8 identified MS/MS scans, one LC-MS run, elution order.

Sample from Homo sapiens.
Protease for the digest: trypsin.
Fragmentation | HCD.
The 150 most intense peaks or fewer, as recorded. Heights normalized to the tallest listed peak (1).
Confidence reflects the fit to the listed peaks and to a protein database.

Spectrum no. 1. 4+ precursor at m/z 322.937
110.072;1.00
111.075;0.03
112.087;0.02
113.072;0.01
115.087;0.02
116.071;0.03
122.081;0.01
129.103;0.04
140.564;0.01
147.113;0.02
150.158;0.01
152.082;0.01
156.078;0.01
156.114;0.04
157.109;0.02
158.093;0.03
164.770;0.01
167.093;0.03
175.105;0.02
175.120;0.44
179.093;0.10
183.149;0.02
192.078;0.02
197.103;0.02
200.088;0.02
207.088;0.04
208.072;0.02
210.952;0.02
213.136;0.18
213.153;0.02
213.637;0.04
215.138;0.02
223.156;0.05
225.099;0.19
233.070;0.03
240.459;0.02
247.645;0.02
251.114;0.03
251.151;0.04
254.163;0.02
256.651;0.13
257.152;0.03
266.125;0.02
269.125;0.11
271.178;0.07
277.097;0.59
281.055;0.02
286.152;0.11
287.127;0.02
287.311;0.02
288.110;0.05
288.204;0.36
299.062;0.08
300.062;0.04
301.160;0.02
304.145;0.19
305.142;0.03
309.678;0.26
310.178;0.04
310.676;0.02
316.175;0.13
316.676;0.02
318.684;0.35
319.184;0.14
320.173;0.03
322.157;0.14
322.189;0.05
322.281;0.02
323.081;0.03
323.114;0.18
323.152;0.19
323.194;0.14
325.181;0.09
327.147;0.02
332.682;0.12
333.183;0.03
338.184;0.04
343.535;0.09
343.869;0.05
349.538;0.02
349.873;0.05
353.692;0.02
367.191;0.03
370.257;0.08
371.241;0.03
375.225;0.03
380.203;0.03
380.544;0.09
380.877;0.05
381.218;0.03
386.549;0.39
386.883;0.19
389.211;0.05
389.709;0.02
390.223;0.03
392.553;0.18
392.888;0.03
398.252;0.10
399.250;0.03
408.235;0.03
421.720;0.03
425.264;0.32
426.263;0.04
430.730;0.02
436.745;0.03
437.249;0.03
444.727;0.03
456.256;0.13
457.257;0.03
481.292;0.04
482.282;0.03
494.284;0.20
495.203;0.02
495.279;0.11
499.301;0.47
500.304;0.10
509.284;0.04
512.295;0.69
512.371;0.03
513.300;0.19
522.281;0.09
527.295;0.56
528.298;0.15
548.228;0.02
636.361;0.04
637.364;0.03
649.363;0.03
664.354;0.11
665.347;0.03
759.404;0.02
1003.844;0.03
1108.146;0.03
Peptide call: IERIGAHSHIR
Probability: 99%
Mods: none
Protein: RuvB-like 2 (RUVBL2, Q9Y230)
Taxon: Homo sapiens
Matched peaks:
110.072	H immonium
111.075	H immonium 13C
112.087	R-NH3 immonium
157.109	y1-H2O
158.093	y1-NH3
175.120	y1
197.103	int. HS-CO
207.088	int. HS-H2O
213.136	y3^2
213.637	y3^2 13C
215.138	a2
223.156	int. HI-CO
225.099	int. HS
247.645	y4-H2O^2
251.151	int. HI
256.651	y4^2
257.152	y4^2 13C
266.125	int. GAH
271.178	y2-NH3
286.152	int. ER
288.204	y2
316.175	y5-H2O^2
316.676	y5-H2O^2 13C
318.684	parent-NH3^4
320.173	int. SHI-H2O
325.181	y5^2
338.184	int. SHI
349.538	y9^3
371.241	a3
380.203	y7-H2O^2
389.211	y7^2
389.709	y7^2 13C
392.553	y10^3
392.888	y10^3 13C
398.252	int. RIGA
408.235	y3-NH3
425.264	y3
436.745	y8-H2O^2
437.249	y8-H2O^2 13C
456.256	int. ERIG
457.257	int. ERIG 13C
494.284	y4-H2O
512.295	y4
513.300	y4 13C
759.404	y7-H2O

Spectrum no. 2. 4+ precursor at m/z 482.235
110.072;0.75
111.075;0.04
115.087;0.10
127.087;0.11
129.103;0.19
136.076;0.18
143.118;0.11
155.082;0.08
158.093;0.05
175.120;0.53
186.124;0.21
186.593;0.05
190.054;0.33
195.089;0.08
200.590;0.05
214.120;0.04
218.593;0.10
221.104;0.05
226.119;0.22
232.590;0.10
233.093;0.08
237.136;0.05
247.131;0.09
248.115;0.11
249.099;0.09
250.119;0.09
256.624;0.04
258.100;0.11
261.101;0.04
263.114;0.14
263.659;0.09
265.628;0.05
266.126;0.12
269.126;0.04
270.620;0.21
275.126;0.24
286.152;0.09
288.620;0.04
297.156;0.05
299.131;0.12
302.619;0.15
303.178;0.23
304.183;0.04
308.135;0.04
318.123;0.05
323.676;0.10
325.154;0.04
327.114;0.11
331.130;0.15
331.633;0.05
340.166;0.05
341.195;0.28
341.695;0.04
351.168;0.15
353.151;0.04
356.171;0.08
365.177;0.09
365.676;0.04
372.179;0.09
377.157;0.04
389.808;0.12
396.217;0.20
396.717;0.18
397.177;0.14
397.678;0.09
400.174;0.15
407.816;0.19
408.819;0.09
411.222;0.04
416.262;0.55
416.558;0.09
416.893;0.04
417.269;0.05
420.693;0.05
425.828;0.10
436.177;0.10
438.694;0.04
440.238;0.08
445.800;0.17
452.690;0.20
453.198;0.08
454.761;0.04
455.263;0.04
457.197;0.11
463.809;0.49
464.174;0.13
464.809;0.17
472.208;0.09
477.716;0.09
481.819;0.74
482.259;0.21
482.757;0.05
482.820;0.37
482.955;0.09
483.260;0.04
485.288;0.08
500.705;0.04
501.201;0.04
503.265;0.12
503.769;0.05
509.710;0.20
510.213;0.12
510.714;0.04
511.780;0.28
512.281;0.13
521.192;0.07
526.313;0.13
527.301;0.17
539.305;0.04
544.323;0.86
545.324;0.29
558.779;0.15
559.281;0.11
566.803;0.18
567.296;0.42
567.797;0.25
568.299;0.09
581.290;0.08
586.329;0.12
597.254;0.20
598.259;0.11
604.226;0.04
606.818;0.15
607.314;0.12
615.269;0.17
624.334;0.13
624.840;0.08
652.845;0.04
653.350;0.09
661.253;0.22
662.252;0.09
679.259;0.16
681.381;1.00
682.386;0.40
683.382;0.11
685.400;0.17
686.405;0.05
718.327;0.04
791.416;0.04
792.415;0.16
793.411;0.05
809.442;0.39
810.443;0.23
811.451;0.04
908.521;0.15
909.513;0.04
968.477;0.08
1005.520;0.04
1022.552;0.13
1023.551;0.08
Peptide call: [Acetyl]-M[Oxidation]HHGTGPQNVQHQLQR
Probability: 99%
Mods: acetylation on the N-terminus and oxidation on M1
Protein: E1A-binding protein p400 (EP400, Q96L91)
Taxon: Homo sapiens
Matched peaks:
110.072	H immonium
111.075	H immonium 13C
127.087	int. GP-CO
155.082	int. GP
158.093	y1-NH3
175.120	y1
186.124	int. NV-CO
190.054	b1
195.089	int. HG
214.120	int. NV
226.119	int. PQ
232.590	b3^2
247.131	int. HH-CO
261.101	b4^2
263.114	b2-CH4SO
266.126	int. QH
275.126	int. HH
286.152	y2-NH3
302.619	b5-H2O^2
303.178	y2
304.183	y2 13C
327.114	b2
331.130	b6-H2O^2
331.633	b6-H2O^2 13C
340.166	int. PQN
341.195	y5^2
341.695	y5^2 13C
400.174	b3-CH4SO
416.262	y3
416.558	y10^3
416.893	y10^3 13C
417.269	y3 13C
436.177	a3
452.690	b8^2
454.761	y7^2
455.263	y7^2 13C
457.197	b4-CH4SO
464.174	b3
500.705	b9-H2O^2
501.201	b9-NH3^2
503.265	y8-NH3^2
503.769	y8-NH3^2 13C
509.710	b9^2
510.213	b9^2 13C
510.714	b9^2 13C2
511.780	y8^2
512.281	y8^2 13C
521.192	b4
526.313	y4-H2O
527.301	y4-NH3
544.323	y4
545.324	y4 13C
567.296	y9-NH3^2
567.797	y9-NH3^2 13C
568.299	y9-NH3^2 13C2
604.226	b5-H2O
615.269	b6-CH4SO
624.334	y10^2
624.840	y10^2 13C
652.845	y11^2
661.253	b6-H2O
662.252	b6-H2O 13C
679.259	b6
681.381	y5
682.386	y5 13C
792.415	y6-NH3
793.411	y6-NH3 13C
809.442	y6
810.443	y6 13C
811.451	y6 13C2
1005.520	y8-NH3
1022.552	y8
1023.551	y8 13C

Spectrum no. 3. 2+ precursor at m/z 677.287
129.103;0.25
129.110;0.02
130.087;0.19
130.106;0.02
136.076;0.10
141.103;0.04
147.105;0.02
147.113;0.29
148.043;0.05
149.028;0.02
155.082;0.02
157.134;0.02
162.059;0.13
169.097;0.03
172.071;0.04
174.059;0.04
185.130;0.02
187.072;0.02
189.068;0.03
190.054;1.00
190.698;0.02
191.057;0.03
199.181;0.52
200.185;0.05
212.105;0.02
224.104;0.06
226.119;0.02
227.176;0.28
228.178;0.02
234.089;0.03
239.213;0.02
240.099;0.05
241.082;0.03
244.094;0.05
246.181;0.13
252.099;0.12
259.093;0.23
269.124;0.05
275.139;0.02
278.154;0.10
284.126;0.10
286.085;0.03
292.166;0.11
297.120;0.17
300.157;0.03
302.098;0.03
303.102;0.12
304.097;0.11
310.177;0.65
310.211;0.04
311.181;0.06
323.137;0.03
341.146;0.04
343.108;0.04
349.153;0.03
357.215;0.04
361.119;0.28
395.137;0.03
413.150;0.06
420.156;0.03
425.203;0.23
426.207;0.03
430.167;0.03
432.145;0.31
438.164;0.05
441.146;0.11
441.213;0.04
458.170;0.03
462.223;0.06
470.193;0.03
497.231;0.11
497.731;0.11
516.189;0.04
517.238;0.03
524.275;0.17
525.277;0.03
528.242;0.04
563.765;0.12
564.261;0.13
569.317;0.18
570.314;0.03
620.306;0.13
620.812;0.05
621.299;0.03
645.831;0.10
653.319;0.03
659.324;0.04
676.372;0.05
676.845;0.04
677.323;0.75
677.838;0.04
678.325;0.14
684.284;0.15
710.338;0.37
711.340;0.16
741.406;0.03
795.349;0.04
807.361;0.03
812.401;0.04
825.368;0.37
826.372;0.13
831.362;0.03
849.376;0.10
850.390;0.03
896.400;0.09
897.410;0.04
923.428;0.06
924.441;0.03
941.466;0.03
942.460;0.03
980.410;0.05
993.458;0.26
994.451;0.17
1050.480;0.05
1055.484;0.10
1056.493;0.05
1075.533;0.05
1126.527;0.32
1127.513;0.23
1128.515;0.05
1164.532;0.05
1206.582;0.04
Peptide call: [Acetyl]-M[Oxidation]NGPADGEVDYK
Probability: 99%
Mods: acetylation on the N-terminus and oxidation on M1
Protein: INO80 complex subunit E (INO80E, Q8NBZ0)
Taxon: Homo sapiens
Matched peaks:
129.103	y1-H2O
130.087	y1-NH3
130.106	y1-H2O 13C
136.076	Y immonium
141.103	int. PA-CO
147.113	y1
155.082	int. GP
162.059	a1
169.097	int. PA
172.071	int. NG
187.072	int. AD
190.054	b1
191.057	b1 13C
226.119	int. GPA
240.099	b2-CH4SO
244.094	int. ADG
269.124	int. NGP
284.126	int. PAD
286.085	b2-H2O
292.166	y2-H2O
297.120	b3-CH4SO
302.098	int. DGE
304.097	b2
310.177	y2
311.181	y2 13C
341.146	int. GPAD
343.108	b3-H2O
361.119	b3
425.203	y3
426.207	y3 13C
441.146	b4-NH3
458.170	b4
470.193	int. PADGE
497.231	y9^2
497.731	y9^2 13C
517.238	y10-NH3^2
524.275	y4
525.277	y4 13C
653.319	y5
710.338	y6
711.340	y6 13C
807.361	y7-H2O
825.368	y7
826.372	y7 13C
896.400	y8
897.410	y8 13C
993.458	y9
1050.480	y10
1164.532	y11

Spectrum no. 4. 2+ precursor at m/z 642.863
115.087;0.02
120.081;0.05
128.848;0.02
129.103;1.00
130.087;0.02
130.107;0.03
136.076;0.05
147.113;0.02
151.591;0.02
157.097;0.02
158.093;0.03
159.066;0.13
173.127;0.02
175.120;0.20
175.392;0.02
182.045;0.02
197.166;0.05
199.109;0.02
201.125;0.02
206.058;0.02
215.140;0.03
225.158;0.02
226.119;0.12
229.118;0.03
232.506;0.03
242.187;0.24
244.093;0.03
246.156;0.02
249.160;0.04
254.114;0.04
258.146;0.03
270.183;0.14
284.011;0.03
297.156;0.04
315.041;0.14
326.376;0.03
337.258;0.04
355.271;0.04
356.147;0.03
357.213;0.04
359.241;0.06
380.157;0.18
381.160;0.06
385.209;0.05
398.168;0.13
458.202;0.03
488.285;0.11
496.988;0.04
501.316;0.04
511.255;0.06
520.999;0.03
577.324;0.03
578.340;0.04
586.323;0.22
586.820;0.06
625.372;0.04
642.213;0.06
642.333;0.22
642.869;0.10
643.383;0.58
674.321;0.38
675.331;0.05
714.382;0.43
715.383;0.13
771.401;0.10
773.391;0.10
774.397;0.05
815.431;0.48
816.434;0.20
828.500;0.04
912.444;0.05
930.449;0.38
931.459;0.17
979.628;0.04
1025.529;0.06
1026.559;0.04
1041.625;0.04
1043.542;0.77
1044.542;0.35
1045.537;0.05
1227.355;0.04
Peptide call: IKLDTPEEIAR
Probability: 99%
Mods: none
Protein: FMR1-interacting protein NUFIP1 (NUFIP1, Q9UHK0)
Taxon: Homo sapiens
Matched peaks:
158.093	y1-NH3
175.120	y1
199.109	int. TP
201.125	int. LD-CO
225.158	b2-NH3
229.118	int. LD
242.187	b2
246.156	y2
337.258	b3-H2O
355.271	b3
356.147	int. PEE
357.213	int. KLD
359.241	y3
488.285	y4
577.324	y10-H2O^2
586.323	y10^2
586.820	y10^2 13C
714.382	y6
715.383	y6 13C
815.431	y7
816.434	y7 13C
912.444	y8-H2O
930.449	y8
931.459	y8 13C
1025.529	y9-H2O
1043.542	y9
1044.542	y9 13C
1045.537	y9 13C2

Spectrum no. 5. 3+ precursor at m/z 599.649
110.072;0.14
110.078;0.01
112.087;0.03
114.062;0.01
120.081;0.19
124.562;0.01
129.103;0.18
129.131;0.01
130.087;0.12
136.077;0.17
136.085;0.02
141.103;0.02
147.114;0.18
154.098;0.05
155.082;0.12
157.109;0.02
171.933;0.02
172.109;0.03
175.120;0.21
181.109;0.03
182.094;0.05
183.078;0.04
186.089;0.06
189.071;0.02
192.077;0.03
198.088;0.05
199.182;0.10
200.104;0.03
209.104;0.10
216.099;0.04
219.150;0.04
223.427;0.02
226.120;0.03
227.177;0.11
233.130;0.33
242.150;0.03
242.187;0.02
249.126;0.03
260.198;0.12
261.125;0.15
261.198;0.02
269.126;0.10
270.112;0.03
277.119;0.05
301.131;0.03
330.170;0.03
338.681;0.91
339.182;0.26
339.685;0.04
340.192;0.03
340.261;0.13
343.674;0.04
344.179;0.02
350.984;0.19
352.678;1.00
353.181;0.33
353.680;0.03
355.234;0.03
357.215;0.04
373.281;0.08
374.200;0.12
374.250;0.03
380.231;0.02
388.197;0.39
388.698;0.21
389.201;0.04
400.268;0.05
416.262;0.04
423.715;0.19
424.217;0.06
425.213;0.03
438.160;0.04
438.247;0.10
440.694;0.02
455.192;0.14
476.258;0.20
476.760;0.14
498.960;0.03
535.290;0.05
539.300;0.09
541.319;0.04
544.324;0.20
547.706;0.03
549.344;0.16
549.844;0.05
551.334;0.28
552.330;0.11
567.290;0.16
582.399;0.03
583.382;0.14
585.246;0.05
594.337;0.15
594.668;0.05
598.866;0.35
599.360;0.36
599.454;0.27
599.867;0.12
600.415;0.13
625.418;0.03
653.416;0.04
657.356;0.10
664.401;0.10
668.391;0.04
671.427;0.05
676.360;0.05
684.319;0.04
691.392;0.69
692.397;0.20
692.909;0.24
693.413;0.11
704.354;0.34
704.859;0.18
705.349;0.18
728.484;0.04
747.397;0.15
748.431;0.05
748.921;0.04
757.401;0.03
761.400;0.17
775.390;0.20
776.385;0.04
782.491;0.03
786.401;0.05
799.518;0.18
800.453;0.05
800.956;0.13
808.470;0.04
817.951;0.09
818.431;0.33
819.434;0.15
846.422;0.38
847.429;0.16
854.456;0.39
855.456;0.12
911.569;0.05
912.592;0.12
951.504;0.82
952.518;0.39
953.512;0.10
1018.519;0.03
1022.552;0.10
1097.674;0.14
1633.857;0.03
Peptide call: [Gln->pyro-Glu]-QGLREHAAPYFQQLR
Probability: 90%
Mods: cyclisation to pyroglutamate on the N-terminus
Protein: E1A-binding protein p400 (EP400, Q96L91)
Taxon: Homo sapiens
Matched peaks:
110.072	H immonium
112.087	R-NH3 immonium
120.081	F immonium
136.077	Y immonium
157.109	y1-H2O
175.120	y1
181.109	int. HA-CO
209.104	int. HA
233.130	int. PY-CO
242.150	int. QL
261.125	int. PY
343.674	b6-H2O^2
344.179	b6-H2O^2 13C
352.678	b6^2
353.181	b6^2 13C
353.680	b6^2 13C2
388.197	b7^2
388.698	b7^2 13C
389.201	b7^2 13C2
416.262	y3
423.715	b8^2
424.217	b8^2 13C
438.247	b4
476.258	y7^2
476.760	y7^2 13C
544.324	y4
567.290	b5
691.392	y5
692.397	y5 13C
704.354	b6
747.397	a7
775.390	b7
818.431	a8
819.434	a8 13C
846.422	b8
847.429	b8 13C
854.456	y6
855.456	y6 13C
951.504	y7
1022.552	y8

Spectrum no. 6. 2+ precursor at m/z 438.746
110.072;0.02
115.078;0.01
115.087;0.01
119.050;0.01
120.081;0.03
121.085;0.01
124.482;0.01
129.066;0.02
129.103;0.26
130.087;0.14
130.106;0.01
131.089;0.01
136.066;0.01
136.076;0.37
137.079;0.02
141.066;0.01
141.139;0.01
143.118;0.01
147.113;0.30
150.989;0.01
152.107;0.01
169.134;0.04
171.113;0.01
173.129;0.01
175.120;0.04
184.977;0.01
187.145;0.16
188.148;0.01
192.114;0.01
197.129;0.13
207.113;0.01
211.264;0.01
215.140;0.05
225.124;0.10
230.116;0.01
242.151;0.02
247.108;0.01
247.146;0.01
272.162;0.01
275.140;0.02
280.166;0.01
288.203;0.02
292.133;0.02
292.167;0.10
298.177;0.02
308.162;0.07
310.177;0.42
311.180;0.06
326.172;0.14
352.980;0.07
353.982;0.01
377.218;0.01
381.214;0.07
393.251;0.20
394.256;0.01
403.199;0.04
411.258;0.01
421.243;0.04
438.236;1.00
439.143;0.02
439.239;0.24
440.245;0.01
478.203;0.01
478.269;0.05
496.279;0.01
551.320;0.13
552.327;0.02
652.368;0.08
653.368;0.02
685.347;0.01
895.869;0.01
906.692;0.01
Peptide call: [Gln->pyro-Glu]-QLTLGAYK
Probability: 99%
Mods: cyclisation to pyroglutamate on the N-terminus
Protein: YEATS domain-containing protein 4 (YEATS4, O95619)
Taxon: Homo sapiens
Matched peaks:
129.066	int. GA
129.103	y1-H2O
130.087	y1-NH3
130.106	y1-H2O 13C
131.089	y1-NH3 13C
136.076	Y immonium
137.079	Y immonium 13C
143.118	int. LG-CO
147.113	y1
171.113	int. LG
187.145	int. LT-CO
188.148	int. LT-CO 13C
197.129	a2
207.113	b2-H2O
215.140	int. LT
225.124	b2
242.151	int. LGA
272.162	int. TLG
292.167	y2-H2O
298.177	a3
308.162	b3-H2O
310.177	y2
311.180	y2 13C
326.172	b3
381.214	y3
421.243	b4-H2O
478.269	b5-H2O
496.279	b5
551.320	y5
552.327	y5 13C
652.368	y6
653.368	y6 13C

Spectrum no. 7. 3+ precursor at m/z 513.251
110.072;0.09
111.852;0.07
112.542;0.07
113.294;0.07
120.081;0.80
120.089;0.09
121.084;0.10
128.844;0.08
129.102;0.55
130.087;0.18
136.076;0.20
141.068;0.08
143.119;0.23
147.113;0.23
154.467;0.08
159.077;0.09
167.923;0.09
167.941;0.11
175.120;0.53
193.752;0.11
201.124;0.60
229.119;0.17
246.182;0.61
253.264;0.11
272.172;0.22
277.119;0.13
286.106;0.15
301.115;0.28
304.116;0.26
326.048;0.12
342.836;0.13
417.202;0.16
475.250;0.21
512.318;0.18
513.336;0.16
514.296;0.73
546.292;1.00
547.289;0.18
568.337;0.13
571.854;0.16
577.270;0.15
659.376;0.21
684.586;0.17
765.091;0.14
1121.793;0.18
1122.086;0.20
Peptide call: TSDIFEADIANDVK
Probability: 99%
Mods: none
Protein: Unconventional prefoldin RPB5 interactor 1 (URI1, O94763)
Taxon: Homo sapiens
Matched peaks:
120.081	F immonium
121.084	F immonium 13C
129.102	y1-H2O
130.087	y1-NH3
147.113	y1
201.124	int. DI-CO
229.119	int. DI
246.182	y2
277.119	int. FE
286.106	b3-H2O
301.115	int. AND
304.116	b3
417.202	b4
475.250	y4
546.292	y5
659.376	y6

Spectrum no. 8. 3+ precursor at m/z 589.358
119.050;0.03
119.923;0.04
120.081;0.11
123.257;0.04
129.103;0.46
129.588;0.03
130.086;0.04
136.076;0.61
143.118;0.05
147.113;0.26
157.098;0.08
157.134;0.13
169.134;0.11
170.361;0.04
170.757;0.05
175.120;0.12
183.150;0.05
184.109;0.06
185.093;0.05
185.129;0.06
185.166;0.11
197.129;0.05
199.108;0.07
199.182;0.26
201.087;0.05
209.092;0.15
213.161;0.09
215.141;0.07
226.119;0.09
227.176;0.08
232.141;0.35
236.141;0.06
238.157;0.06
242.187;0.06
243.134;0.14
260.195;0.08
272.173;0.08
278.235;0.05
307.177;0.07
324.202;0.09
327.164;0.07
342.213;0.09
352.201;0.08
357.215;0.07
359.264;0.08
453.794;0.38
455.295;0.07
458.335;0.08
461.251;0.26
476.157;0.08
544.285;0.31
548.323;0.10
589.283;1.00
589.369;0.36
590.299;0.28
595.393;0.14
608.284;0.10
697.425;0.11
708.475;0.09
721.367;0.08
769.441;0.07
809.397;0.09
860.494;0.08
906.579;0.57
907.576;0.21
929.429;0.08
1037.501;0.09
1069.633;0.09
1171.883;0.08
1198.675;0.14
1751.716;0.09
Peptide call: NKVIIEYPTLHVVLK
Probability: 99%
Mods: none
Protein: Box C/D snoRNA protein 1 (ZNHIT6, Q9NWK9)
Taxon: Homo sapiens
Matched peaks:
129.103	y1-H2O
130.086	y1-NH3
136.076	Y immonium
147.113	y1
226.119	b2-NH3
242.187	y2-H2O
260.195	y2
324.202	b3-H2O
342.213	b3
352.201	int. TLH
359.264	y3
453.794	y8^2
455.295	b4
458.335	y4
548.323	int. PTLHV
595.393	y5
697.425	b6
708.475	y6
860.494	b7
906.579	y8
907.576	y8 13C
1069.633	y9
1198.675	y10